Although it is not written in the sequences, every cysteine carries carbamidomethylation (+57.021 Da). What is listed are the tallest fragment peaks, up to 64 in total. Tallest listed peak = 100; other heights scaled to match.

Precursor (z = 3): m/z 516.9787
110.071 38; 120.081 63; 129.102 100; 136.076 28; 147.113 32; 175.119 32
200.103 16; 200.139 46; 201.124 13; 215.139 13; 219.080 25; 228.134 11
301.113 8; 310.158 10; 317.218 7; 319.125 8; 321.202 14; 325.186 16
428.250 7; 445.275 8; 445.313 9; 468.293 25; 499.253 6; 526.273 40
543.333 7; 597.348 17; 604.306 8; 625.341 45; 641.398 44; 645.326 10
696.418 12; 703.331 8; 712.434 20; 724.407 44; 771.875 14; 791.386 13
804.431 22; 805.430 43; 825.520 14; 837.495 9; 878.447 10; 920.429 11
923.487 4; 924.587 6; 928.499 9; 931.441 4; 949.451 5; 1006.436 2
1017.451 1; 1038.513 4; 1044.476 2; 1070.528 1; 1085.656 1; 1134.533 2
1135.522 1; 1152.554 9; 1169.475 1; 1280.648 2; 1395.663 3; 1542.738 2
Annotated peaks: 129.102 (y1-H2O), 147.113 (y1), 317.218 (y3), 321.202 (y6²⁺), 325.186 (internal PVQ), 428.250 (y4-NH3), 445.275 (y4), 526.273 (b5), 597.348 (a6), 625.341 (b6), 641.398 (y6), 696.418 (a7), 712.434 (y7), 724.407 (b7), 825.520 (y8), 837.495 (b8), 924.587 (y9)
Assignment: RTPNGVVLAPVQLGK
Confidence in the match: 0.99
Alternatives: -
Elemental formula: C69H121N21O19 | Precursor mass error: -0.3 ppm | Bond coverage: 8 of 14 | Source protein: Cytoplasmic dynein 1 heavy chain 1 (DYNC1H1, Q14204) | Location: 2643-2657 | Protein's organism: Homo sapiens | Order taken from the database: R1-G5, P10-V11, L13-G14

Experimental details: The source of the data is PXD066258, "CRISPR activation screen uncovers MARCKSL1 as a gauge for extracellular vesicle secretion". The specimen is from Homo sapiens. Peptides were produced with trypsin as the protease. Spectra were acquired by HCD fragmentation.